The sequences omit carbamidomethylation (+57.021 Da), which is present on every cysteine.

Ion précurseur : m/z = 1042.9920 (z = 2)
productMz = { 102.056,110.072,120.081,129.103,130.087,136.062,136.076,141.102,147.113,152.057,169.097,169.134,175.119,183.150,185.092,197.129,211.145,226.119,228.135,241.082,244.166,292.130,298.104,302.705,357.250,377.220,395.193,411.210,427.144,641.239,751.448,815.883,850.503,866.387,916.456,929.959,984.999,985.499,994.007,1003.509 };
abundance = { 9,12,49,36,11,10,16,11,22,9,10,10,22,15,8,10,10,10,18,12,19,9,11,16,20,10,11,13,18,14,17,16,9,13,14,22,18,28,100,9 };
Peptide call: AGS(+79.97)GRPENDRDVPPAEPLK
Posterior probability: 0.90
Modified residues: phosphorylation on S3 | Chemical formula: C84H138N27O33P | Calculated monoisotopic mass: 2083.9688 Da | Precursor error: +0.3 ppm | Share of listed intensity explained: 43% | Backbone bonds with an ion: 4 of 18 | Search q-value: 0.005 | Organism: Neurospora crassa
Annotated peaks: 994.01 -> parent-H3PO4²⁺, 129.10 -> y1-H2O, 147.11 -> y1, 929.96 -> y17-H3PO4²⁺, 357.25 -> y3, 751.45 -> y7, 815.88 -> b16-H3PO4²⁺, 866.39 -> b9-H3PO4, 411.21 -> b5-H3PO4, 130.09 -> y1-NH3, 395.19 -> internal-PPAE, 102.06 -> imm E, 850.50 -> y8

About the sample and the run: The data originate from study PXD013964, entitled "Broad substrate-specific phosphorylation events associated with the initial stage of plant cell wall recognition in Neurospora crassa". The origin of the sample is Neurospora crassa. The digestion used trypsin. Which instrument? Q Exactive.